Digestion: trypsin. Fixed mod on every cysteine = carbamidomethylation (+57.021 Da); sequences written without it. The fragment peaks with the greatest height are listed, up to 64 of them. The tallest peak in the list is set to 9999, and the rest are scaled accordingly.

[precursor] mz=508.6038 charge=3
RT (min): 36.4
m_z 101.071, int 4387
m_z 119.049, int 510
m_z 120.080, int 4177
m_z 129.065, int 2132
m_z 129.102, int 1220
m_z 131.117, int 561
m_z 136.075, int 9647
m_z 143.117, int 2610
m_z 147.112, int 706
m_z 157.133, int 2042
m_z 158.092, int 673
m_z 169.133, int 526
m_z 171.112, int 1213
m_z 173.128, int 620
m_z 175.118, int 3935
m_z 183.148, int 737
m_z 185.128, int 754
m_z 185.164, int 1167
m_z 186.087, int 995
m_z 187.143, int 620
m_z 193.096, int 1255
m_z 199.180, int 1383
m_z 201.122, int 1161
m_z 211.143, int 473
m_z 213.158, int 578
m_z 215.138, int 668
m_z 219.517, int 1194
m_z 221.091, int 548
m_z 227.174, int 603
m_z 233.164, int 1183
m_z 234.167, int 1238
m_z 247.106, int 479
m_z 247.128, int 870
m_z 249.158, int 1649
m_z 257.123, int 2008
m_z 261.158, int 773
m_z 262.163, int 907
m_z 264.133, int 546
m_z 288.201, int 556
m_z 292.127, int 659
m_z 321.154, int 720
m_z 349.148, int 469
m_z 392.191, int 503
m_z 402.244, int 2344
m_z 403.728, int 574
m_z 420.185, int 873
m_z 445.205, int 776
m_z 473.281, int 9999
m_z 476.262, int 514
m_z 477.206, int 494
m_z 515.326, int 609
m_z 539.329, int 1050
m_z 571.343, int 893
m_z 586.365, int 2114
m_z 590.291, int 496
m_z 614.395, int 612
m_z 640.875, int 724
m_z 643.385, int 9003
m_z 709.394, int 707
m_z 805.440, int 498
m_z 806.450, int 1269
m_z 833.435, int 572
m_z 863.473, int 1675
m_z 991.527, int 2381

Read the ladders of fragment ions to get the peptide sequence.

The precursor at m/z 508.6038 with charge 3+ has a neutral mass of 1522.790 Da.

The y series is read from the C-terminus and starts from water plus a proton (19.018):
y1 175.118: +156.100 = R
y2 288.201: +113.083 = L/I
y3 402.244: +114.043 = N
y4 473.281: +71.037 = A
y5 586.365: +113.084 = L/I
y6 643.385: +57.020 = G
y7 806.450: +163.065 = Y
y8 863.473: +57.023 = G
y ion 991.527: +128.054 = maybe Q, or A + G; order not shown
Last y ion to whole peptide (MH+): 532.27 = a gap (residues unknown)

With a proton (1.007) as the starting point, the b ladder from the N-terminus reads:
b ion 129.065: +128.058 = maybe Q, or A + G; order not shown
b ion 257.123: +128.058 = Q
b ion 420.185: +163.062 = Y
b ion 590.291: +170.106 = maybe A + V, or G + L/I; order not shown

Given the precursor mass, the b ion at 420.185 and the y ion at 991.527 break bonds that are 113.09 apart: L/I
Given the precursor mass, the b ion at 590.291 and the y ion at 991.527 break bonds that are 57.01 apart: G
Given the precursor mass, the b ion at 590.291 and the y ion at 863.473 break bonds that are 71.04 apart: A

Combined: [128.058]QYLGAGYGLANLR. These steps give only the mass of each gap. L is written for L/I.

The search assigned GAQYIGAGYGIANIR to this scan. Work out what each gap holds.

GA weighs 128.059, for the gap of 128.058.
Peptide mass: 1522.789 Da (calculated).

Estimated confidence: confident, 99%
What each peak is: 175.12 is y1 +R | 288.20 is y2 +I | 402.24 is y3 +N | 473.28 is y4 +A | 586.37 is y5 +I | 643.39 is y6 +G | 806.45 is y7 +Y | 403.73 is y7^2 | 863.47 is y8 +G | 991.53 is y10 +GA | 129.07 is b2 +GA | 257.12 is b3 +Q | 420.19 is b4 +Y | 590.29 is b6 +IG | 158.09 is y1-NH3 | 101.07 is a2 | 392.19 is a4 | 143.12 is int. IG-CO | 157.13 is int. IA-CO | 171.11 is int. IG | 185.13 is int. IA | 186.09 is int. AN | 193.10 is int. GY-CO | 221.09 is int. GY | 264.13 is int. QY-CO | 292.13 is int. QY | 349.15 is int. GAGY | 136.08 is Imm-Y